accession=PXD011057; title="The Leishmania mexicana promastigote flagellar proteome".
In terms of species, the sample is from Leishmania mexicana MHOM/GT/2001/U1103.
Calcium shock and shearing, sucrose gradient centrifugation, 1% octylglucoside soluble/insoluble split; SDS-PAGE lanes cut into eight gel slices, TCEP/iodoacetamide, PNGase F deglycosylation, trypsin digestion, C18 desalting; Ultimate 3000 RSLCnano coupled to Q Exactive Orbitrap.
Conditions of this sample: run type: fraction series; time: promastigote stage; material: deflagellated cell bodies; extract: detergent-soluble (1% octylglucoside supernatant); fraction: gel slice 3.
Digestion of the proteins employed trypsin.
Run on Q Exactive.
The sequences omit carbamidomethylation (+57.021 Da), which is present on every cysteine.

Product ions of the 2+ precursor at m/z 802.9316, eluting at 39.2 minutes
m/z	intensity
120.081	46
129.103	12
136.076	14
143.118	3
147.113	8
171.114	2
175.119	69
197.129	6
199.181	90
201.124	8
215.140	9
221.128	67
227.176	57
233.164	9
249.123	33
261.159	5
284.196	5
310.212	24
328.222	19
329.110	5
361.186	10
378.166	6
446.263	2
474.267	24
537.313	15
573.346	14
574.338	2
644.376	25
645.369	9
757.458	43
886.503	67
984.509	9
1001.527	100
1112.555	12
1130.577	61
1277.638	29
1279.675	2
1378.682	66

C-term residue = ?
Arginine (R).

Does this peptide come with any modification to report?
Yes, it bears deamidation on N6.

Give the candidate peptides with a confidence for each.
IITFEN(deam)ELAVLADR
Assignment confidence: 99%

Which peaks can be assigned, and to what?
y1: 175.119
y3: 361.186
y4: 474.267
y5: 573.346
y6: 644.376
y7: 757.458
y8: 886.503
y9: 1001.527
y10: 1130.577
y11: 1277.638
y12: 1378.682
b2: 227.176
b3: 328.222
y9-NH3: 984.509
y10-H2O: 1112.555
b3-H2O: 310.212
a2: 199.181
AV-CO internal: 143.118
AV internal: 171.114
IT-H2O internal: 197.129
IT internal: 215.140
TF-CO internal: 221.128
TF internal: 249.123
LAV internal: 284.196
TFE internal: 378.166
F immonium: 120.081

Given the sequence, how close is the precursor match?
With a calculated m/z of 802.9301, the error comes to +1.8 ppm.